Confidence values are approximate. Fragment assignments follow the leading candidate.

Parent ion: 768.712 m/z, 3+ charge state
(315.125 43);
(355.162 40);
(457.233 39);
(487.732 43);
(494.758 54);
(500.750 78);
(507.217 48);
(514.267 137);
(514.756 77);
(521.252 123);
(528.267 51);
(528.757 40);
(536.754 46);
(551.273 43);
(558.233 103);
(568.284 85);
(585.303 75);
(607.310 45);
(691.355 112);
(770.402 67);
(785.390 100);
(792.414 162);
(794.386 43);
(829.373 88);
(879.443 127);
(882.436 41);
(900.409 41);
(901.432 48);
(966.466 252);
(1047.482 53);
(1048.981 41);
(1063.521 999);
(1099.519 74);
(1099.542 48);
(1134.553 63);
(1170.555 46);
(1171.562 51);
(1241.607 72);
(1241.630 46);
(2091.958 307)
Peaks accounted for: y4+ at 521.252; y6+ +GI at 691.355; y7+ +T at 792.414; y8+ +S at 879.443; y9+ +S at 966.466; y10+ +P at 1063.521; y11+ +A at 1134.553; y20+ at 2091.958; b4+ at 457.233; b5+ +A at 528.267; b7+ +EK at 785.390; b9++ +DQ at 514.756; b10+ +A at 1099.519; b11+ +A at 1170.555; b12+ +A at 1241.607; b8-H2O+ at 882.436; b11+ iso1 at 1171.562
Best hit: VIEDAEKDQAAAPSSTGISQMR
Certainty: 99%
Other contenders: n/a
Mods: none
Formula: C94H158N28O37S
Calculated mass: 2303.1063 Da
Backbone bonds with an ion: 13 of 21
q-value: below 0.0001
Source protein: Peptidase, M23/M37 family (BruAb1_0900, Q57DL9)
Protein positions: 286-307
Species: Brucella abortus
Neutral mass: 2303.114 Da
Stretches of unproven order: V1-I2, E3-D4, E6-K7, D8-Q9, G17-I18, S19-R22

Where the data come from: The sample is from Brucella abortus. The proteins underwent trypsin digestion. These spectra were measured on timsTOF Pro.